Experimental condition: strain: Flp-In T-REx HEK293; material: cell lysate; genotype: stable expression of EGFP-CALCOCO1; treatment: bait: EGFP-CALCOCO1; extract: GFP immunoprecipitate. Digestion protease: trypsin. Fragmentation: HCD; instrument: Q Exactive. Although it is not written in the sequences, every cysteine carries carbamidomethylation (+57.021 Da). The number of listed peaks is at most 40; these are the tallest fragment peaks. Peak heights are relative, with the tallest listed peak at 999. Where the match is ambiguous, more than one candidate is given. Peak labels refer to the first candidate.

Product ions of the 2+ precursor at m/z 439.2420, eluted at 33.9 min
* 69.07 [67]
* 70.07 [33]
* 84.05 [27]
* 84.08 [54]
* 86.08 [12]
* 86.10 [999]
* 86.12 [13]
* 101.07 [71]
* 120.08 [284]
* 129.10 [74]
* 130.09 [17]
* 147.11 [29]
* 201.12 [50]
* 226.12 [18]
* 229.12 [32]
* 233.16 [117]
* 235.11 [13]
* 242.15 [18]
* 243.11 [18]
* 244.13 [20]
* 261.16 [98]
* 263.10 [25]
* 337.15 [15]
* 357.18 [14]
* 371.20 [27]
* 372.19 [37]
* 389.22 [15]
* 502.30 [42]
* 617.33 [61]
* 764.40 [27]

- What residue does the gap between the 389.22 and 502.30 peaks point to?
  gap=113.08; residue=leucine or isoleucine (L/I); residue mass=113.08

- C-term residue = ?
  K, lysine.

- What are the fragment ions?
  y_1 147.11 | y_3 389.22 | y_4 502.30 | y_6 764.40 | b_2 261.16 | b_5 617.33 | y_1-H2O 129.10 | y_1-NH3 130.09 | y_2-NH3 244.13 | y_3-H2O 371.20 | y_3-NH3 372.19 | a_2 233.16 | internal DL-CO 201.12 | internal DL 229.12 | internal FD-CO 235.11 | internal LQ 242.15 | internal QN 243.11 | internal FD 263.10 | internal DLQ 357.18 | Imm-Q-NH3 84.05 | Imm-K-NH3 84.08 | Imm-L/I 86.10 | Imm-Q 101.07 | Imm-F 120.08

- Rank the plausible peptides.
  {"IFDLQNK": "near certain"}

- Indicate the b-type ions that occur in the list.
  b2 and b5.

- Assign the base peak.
  You are looking at Imm-L/I at m/z 86.10, which corresponds to the immonium ion of leucine or isoleucine.

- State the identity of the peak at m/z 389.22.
  The ion at m/z 389.22 is y_3, corresponding to the last 3 residues (QNK), charge 1+.